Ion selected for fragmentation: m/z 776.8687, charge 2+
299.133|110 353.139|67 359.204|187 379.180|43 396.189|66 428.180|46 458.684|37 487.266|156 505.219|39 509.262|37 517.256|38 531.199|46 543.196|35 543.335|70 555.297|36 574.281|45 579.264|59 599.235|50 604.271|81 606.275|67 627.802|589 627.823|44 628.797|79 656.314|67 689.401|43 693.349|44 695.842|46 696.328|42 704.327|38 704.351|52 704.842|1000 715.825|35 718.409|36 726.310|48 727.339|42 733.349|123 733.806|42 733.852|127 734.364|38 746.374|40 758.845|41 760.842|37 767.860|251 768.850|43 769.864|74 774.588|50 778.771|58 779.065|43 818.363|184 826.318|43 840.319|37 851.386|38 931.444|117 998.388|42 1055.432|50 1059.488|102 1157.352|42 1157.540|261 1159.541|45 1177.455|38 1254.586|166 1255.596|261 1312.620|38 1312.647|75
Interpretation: SGPGPPELDSEQPSR (confidence 0.99)
Formula: C64H101N19O26
Calculated mass: 1551.7165 Da
Precursor error: +4.1 ppm
Backbone bonds with an ion: 9 of 14
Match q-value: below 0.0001
Protein: Centrosomal protein of 170 kDa protein B (CEP170B, Q9Y4F5)
Residues: 721-735
Matched peaks:
  299.13 b4
  359.20 y3
  396.19 b5
  487.27 y4
  579.26 y10^2
  604.27 b7-H2O
  627.80 y11^2
  656.31 y12^2
  695.84 y13-H2O^2
  696.33 y13-NH3^2
  704.84 y13^2
  733.35 y14^2
  733.85 y14^2 iso1
  767.86 precursor-H2O^2
  818.36 y7
  931.44 y8
  1157.54 y10
  1254.59 y11

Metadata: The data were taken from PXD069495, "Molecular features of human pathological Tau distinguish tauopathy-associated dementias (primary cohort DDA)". Taxonomy: Homo sapiens. The digesting enzyme was trypsin. Instrument | timsTOF Pro.